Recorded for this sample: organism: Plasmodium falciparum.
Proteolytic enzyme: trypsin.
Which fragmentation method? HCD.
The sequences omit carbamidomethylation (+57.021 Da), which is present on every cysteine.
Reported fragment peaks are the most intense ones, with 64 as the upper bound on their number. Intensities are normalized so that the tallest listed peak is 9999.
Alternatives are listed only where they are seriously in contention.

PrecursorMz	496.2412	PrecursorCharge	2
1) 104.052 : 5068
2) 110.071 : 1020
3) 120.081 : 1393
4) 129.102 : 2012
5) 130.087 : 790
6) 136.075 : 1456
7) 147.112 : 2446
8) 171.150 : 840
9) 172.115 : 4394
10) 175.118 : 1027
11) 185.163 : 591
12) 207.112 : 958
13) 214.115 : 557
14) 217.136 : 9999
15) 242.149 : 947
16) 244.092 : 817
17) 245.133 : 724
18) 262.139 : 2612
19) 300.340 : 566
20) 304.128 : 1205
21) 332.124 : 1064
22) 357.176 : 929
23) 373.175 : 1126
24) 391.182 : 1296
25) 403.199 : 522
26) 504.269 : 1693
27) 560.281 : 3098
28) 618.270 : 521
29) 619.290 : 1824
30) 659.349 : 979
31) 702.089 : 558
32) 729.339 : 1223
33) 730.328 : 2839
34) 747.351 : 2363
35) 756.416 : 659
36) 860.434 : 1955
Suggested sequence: MLQDLEDK
Estimated confidence: near certain
Mods: none
Molecular formula: C41H70N10O16S
Calculated mass: 990.4692 Da
Precursor error: -1.4 ppm
Share of listed intensity explained: 66%
Bond coverage: 7 of 7
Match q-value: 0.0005
Precursor neutral mass: 990.468 Da
Peak labels:
217.136  a2
104.052  imm(M)
730.328  y6-NH3
262.139  y2
147.112  y1
747.351  y6
129.102  y1-H2O
860.434  y7
619.290  y5
504.269  y4
391.182  y3
729.339  y6-H2O
373.175  y3-H2O
242.149  internal-LQ
357.176  internal-LQD
244.092  internal-QD
130.087  y1-NH3
245.133  b2